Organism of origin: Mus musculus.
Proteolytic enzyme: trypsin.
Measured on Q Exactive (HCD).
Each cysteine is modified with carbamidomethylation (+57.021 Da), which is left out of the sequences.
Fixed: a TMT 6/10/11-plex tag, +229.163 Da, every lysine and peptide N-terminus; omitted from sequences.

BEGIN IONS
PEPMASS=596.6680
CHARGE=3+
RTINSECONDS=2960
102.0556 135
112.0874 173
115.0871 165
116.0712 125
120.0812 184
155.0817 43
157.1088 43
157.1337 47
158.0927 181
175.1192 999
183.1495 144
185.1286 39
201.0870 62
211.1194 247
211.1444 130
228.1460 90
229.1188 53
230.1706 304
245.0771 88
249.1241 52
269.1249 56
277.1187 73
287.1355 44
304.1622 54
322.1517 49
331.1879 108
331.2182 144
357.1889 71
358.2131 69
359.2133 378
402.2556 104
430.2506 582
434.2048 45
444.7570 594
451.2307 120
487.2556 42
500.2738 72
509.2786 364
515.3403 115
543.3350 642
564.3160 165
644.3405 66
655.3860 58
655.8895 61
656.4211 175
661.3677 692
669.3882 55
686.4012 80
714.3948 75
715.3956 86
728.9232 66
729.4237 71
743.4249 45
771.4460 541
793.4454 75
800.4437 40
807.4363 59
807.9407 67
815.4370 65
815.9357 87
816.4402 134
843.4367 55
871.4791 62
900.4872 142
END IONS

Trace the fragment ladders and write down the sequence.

With a charge of 3+, the precursor at m/z 596.6680 amounts to 1786.982 Da as a neutral molecule.

Start at 19.018 (water plus a proton) and follow the y series from the C-terminus:
y1 175.1192: +156.1014 = R
y2 304.1622: +129.0430 = E
y3 451.2307: +147.0685 = F
y4 564.3160: +113.0853 = L/I
y5 661.3677: +97.0517 = P
Subtract the last y ion from the whole peptide (MH+): 1126.62 = an open gap

Starting from a proton (1.007), the b series reads from the N-terminus:
b1 359.2133: +358.2060 = E with the terminal +229.16
b2 430.2506: +71.0373 = A
b3 543.3350: +113.0844 = L/I
b4 656.4211: +113.0861 = L/I
b5 771.4460: +115.0249 = D
b6 900.4872: +129.0412 = E

The complement of y 661.3677 lies 227.14 from b 900.4872: a gap that may be A + R, or L/I + N, or Q + V (this step gives no order)

Result: EALLDE<227.14>PLFER, incomplete where a mass is shown. Any L could be I.

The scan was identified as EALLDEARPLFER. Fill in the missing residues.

AR weighs 227.138, for the gap of 227.14.
Whole peptide: calculated 1786.978 Da, measured 1786.982.

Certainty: 99%
Peak labels: immonium E (102.0556), immonium R-17 (112.0874), immonium F (120.0812), y(1)-18 (157.1088), AL-28 internal (157.1337), y(1)-17 (158.0927), y(1) (175.1192), PL-28 internal (183.1495), AL internal (185.1286), EA internal (201.0870), PL internal (211.1444), AR internal (228.1460), LD internal (229.1188), cleaved tag (230.1706), DE internal (245.0771), FE-28 internal (249.1241), FE internal (277.1187), y(2)-17 (287.1355), y(2) (304.1622), y(5)^2 (331.1879), a(1) (331.2182), EAR internal (357.1889), PLF internal (358.2131), b(1) (359.2133), a(2) (402.2556), b(2) (430.2506), y(3)-17 (434.2048), y(7)^2 (444.7570), y(3) (451.2307), PLFE internal (487.2556), y(8)-18^2 (500.2738), y(8)^2 (509.2786), a(3) (515.3403), b(3) (543.3350), y(4) (564.3160), y(5)-17 (644.3405), b(4) (656.4211), y(5) (661.3677), b(10)^2 (669.3882), y(12)^2 (715.3956), b(5) (771.4460), y(6)-17 (800.4437), b(12)^2 (807.4363), b(12)^2 M+1 (807.9407), y(7)-17 (871.4791), b(6) (900.4872)